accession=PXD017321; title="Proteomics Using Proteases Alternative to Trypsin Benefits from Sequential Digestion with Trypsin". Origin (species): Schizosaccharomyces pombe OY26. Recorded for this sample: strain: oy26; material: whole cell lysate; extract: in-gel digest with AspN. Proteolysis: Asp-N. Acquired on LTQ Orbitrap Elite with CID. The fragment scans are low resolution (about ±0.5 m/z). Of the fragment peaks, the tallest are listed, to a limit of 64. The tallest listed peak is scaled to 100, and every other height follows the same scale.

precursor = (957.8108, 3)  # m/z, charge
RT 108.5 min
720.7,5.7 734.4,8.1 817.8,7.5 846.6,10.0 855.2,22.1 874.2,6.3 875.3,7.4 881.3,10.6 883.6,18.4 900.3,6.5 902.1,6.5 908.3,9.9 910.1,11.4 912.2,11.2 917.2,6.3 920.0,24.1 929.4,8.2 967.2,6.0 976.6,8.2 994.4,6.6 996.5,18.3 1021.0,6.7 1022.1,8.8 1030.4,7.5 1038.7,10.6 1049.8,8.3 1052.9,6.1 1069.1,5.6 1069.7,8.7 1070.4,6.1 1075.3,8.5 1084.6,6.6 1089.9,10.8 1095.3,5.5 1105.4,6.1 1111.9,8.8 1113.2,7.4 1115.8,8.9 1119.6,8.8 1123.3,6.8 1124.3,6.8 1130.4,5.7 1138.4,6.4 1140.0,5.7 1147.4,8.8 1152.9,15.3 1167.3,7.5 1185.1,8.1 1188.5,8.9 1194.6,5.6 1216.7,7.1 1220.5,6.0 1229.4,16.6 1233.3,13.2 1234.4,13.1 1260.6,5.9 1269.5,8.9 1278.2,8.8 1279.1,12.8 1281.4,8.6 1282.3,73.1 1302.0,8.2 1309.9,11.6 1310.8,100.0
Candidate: DHGPPMVFPAPFGRELSKEEAYVQGL, 0.99
Molecular formula: C131H195N33O38S | Calculated mass: 2870.4061 Da | Intensity explained: 17% | Measured neutral mass: 2870.411 Da | Order not shown by the fragments: D1-P4, P9-A10, P11-K18, Y22-V23, Q24-L26
Assigned peaks:
m/z 734.4: b7
m/z 881.3: b8
m/z 908.3: y8
m/z 912.2: y16^2+
m/z 996.5: y18^2+
m/z 1069.7: y19^2+
m/z 1111.9: b20^2+
m/z 1119.6: y20^2+
m/z 1147.4: b21^2+
m/z 1185.1: y21^2+
m/z 1233.3: y22^2+
m/z 1278.2: b23^2+